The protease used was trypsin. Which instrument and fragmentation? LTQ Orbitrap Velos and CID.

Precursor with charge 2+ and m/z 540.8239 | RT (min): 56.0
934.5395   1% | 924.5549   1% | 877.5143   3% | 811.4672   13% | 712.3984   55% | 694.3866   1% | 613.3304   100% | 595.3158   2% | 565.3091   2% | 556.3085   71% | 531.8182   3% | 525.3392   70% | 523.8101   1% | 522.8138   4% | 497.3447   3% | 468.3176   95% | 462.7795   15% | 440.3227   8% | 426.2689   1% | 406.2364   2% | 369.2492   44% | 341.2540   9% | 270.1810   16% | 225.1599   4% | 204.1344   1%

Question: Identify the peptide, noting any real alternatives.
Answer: GVLVVGPPGTGK (confident, 99%)

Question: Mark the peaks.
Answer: 204.1344: y2+; 270.1810: b3+; 341.2540: a4+; 369.2492: b4+; 406.2364: y9++; 440.3227: a5+; 462.7795: y10++; 468.3176: b5+; 497.3447: a6+; 525.3392: b6+; 531.8182: p-H2O++; 556.3085: y6+; 595.3158: y7-H2O+; 613.3304: y7+; 694.3866: y8-H2O+; 712.3984: y8+; 811.4672: y9+; 877.5143: b10+; 924.5549: y10+; 934.5395: b11+

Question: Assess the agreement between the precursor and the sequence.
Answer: The error is -0.6 ppm relative to the theoretical m/z of 540.8242.